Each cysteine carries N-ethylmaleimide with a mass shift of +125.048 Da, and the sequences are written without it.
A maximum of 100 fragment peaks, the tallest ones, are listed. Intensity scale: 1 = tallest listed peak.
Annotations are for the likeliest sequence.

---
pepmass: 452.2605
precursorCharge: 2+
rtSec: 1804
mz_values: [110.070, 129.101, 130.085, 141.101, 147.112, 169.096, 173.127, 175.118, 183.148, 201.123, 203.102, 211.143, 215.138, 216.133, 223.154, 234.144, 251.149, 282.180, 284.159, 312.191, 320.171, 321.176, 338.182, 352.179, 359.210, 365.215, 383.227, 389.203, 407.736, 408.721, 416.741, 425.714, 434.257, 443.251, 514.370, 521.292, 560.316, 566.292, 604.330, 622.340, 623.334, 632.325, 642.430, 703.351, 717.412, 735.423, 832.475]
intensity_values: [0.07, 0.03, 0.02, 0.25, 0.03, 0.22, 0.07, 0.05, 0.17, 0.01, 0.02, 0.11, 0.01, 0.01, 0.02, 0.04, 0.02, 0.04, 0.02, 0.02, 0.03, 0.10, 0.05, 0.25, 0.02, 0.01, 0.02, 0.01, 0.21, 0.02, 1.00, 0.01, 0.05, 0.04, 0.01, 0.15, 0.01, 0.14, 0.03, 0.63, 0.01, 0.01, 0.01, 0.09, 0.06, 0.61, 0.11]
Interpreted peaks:
| m/z | ion |
|---|---|
| 147.112 | y1+ |
| 234.144 | y2+ |
| 321.176 | y3+ |
| 434.257 | y4+ |
| 521.292 | y5+ |
| 622.340 | y6+ |
| 735.423 | y7+ |
| 832.475 | y8+ |
| 416.741 | y8++ |
| 169.096 | b2+ |
| 282.180 | b3+ |
| 383.227 | b4+ |
| 129.101 | y1-H2O+ |
| 130.085 | y1-NH3+ |
| 216.133 | y2-H2O+ |
| 604.330 | y6-H2O+ |
| 717.412 | y7-H2O+ |
| 359.210 | y7-H2O++ |
| 407.736 | y8-H2O++ |
| 365.215 | b4-H2O+ |
| 141.101 | a2+ |
| 443.251 | precursor-H2O++ |
| 173.127 | SI-CO internal |
| 183.148 | PL-CO internal |
| 201.123 | SI internal |
| 211.143 | PL internal |
| 215.138 | LT internal |
| 312.191 | PLT internal |
| 389.203 | TSIS internal |
First choice: APLTSISSK
Match confidence: confident
Modified residues: none; Molecular formula: C39H70N10O14; Theoretical neutral mass: 902.5073 Da; Precursor error: -0.9 ppm; Intensity explained: 83%; Precursor neutral mass: 902.506 Da

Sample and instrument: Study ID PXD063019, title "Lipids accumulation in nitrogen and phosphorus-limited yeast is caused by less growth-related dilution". Species in the dataset: Yarrowia lipolytica and Rhodotorula toruloides. Recorded for this sample: strain: IFO0880; material: cells; method: label-free data-dependent acquisition, Orbitrap Fusion Lumos. Digestion protease: trypsin. Fragmentation technique: HCD.